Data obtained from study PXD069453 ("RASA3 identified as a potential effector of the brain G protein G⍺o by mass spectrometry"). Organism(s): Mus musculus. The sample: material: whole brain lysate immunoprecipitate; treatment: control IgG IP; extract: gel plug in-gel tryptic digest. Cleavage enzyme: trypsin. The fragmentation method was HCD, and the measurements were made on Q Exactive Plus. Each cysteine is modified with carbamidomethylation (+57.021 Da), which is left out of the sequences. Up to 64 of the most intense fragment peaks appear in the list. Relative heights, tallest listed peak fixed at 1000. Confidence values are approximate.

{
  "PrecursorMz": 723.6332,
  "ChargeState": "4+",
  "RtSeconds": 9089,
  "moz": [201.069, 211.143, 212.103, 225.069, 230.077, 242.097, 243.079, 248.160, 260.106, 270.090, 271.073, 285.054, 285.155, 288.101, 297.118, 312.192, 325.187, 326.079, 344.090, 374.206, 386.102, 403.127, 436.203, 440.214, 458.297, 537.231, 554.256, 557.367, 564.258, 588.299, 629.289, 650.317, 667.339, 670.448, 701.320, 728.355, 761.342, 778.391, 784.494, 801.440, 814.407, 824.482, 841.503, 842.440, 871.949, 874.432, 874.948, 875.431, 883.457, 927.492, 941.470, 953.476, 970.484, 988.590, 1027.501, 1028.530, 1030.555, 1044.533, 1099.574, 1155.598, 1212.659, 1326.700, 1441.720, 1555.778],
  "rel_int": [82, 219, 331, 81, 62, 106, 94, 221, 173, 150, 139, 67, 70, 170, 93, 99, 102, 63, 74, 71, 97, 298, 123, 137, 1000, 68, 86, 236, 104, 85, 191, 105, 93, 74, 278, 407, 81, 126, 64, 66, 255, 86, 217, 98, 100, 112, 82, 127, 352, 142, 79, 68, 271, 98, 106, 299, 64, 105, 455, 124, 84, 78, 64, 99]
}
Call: [Carbamyl]-SRDVEVLEGKPIYVDCFGNLVPLTK - 30%
Measured neutral mass: 2890.504 Da
What each peak is: {"y2": 248.160, "int(GNL)": 285.155, "int(PLT)": 312.192, "int(PIY)": 374.206, "y4": 458.297, "y5": 557.367, "int(PIYVD)": 588.299, "y6": 670.448, "y7": 784.494, "y8-NH3": 824.482, "y8": 841.503, "b7": 842.440, "b8-H2O": 953.476, "y9": 988.590}